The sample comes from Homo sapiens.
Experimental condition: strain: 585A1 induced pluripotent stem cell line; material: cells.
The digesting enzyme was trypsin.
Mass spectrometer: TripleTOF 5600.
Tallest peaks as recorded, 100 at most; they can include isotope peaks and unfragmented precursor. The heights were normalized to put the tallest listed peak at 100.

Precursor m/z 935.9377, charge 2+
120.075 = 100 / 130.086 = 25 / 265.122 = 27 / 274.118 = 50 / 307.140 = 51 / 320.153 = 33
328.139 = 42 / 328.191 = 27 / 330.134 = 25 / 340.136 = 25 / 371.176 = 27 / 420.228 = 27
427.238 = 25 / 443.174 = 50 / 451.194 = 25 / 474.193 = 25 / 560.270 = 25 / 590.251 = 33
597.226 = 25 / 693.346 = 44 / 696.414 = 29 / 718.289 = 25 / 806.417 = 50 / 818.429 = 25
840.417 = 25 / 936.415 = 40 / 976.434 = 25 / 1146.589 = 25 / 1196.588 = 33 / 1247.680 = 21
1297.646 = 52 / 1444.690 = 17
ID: (+42.01)-ASFPETDFQIC(+57.02)LLC(+57.02)K
Certainty: high, 90%
Not ruled out: n/a
Modified residues: acetylation on the N-terminus, carbamidomethylation on C11 and carbamidomethylation on C14 | Formula: C83H127N19O26S2 | Calculated mass: 1869.8641 Da | Precursor error: -1.7 ppm | Backbone bonds with an ion: 6 of 14 | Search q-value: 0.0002 | Protein match: E3 ubiquitin-protein ligase TRIM71 (TRIM71, Q2Q1W2) | Organism: Homo sapiens | Observed mass: 1869.861 Da | Residues whose order the peaks leave open: A1-E5, D7-Q9, C11-L12, C14-K15
What each peak is: 307.140 y2, 420.228 y3, 693.346 y5, 806.417 y6, 1196.588 y9, 1297.646 y10, 130.086 y1-NH3, 590.251 int(PETDF)